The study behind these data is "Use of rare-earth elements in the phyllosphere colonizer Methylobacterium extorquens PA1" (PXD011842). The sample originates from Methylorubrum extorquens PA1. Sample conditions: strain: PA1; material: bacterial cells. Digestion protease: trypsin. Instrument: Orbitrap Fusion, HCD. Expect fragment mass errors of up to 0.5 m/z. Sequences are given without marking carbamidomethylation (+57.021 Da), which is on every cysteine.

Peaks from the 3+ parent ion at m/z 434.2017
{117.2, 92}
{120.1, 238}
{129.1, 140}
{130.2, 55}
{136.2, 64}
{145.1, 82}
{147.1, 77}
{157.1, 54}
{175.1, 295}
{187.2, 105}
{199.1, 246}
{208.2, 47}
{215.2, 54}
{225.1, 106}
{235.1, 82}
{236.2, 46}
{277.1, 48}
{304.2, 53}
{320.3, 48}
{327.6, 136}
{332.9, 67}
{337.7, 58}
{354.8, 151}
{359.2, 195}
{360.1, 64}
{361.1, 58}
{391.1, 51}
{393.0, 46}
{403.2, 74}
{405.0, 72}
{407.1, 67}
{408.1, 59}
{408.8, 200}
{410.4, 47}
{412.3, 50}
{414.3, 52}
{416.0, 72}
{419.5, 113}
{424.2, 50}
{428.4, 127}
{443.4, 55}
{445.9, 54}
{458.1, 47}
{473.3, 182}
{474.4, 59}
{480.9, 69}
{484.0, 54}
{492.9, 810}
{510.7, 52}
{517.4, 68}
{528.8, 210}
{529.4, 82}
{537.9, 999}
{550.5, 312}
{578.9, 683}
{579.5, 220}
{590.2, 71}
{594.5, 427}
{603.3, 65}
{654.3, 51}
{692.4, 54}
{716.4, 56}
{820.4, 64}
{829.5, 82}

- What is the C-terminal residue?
  R, arginine.

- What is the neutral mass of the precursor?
  A neutral mass of 1299.583 Da follows from (m/z − 1.00728) × 3.

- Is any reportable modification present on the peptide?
  No, there is none to report.

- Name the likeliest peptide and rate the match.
  GSGDFETFRER, 0.99

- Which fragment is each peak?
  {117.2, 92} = a2
{120.1, 238} = imm. F
{129.1, 140} = unassigned
{130.2, 55} = unassigned
{136.2, 64} = unassigned
{145.1, 82} = b2
{147.1, 77} = unassigned
{157.1, 54} = y1-H2O
{175.1, 295} = y1
{187.2, 105} = unassigned
{199.1, 246} = unassigned
{208.2, 47} = unassigned
{215.2, 54} = unassigned
{225.1, 106} = unassigned
{235.1, 82} = unassigned
{236.2, 46} = unassigned
{277.1, 48} = unassigned
{304.2, 53} = unassigned
{320.3, 48} = unassigned
{327.6, 136} = unassigned
{332.9, 67} = unassigned
{337.7, 58} = unassigned
{354.8, 151} = y5²⁺
{359.2, 195} = unassigned
{360.1, 64} = unassigned
{361.1, 58} = unassigned
{391.1, 51} = unassigned
{393.0, 46} = unassigned
{403.2, 74} = unassigned
{405.0, 72} = unassigned
{407.1, 67} = unassigned
{408.1, 59} = unassigned
{408.8, 200} = unassigned
{410.4, 47} = unassigned
{412.3, 50} = unassigned
{414.3, 52} = unassigned
{416.0, 72} = unassigned
{419.5, 113} = y6²⁺
{424.2, 50} = unassigned
{428.4, 127} = p-H2O³⁺
{443.4, 55} = unassigned
{445.9, 54} = unassigned
{458.1, 47} = unassigned
{473.3, 182} = unassigned
{474.4, 59} = unassigned
{480.9, 69} = unassigned
{484.0, 54} = unassigned
{492.9, 810} = y7²⁺
{510.7, 52} = unassigned
{517.4, 68} = unassigned
{528.8, 210} = unassigned
{529.4, 82} = unassigned
{537.9, 999} = unassigned
{550.5, 312} = y8²⁺
{578.9, 683} = y9²⁺
{579.5, 220} = unassigned
{590.2, 71} = unassigned
{594.5, 427} = unassigned
{603.3, 65} = unassigned
{654.3, 51} = unassigned
{692.4, 54} = unassigned
{716.4, 56} = unassigned
{820.4, 64} = unassigned
{829.5, 82} = unassigned

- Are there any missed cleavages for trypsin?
  The number of missed sites is 1: after R9.

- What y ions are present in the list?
  y1, y5, y6, y7, y8 and y9.

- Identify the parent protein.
  Phosphoenolpyruvate carboxylase (TK0001_0777, A0A2N9AJ52), residues 130 to 140 (other genes whose proteins hold it: 1).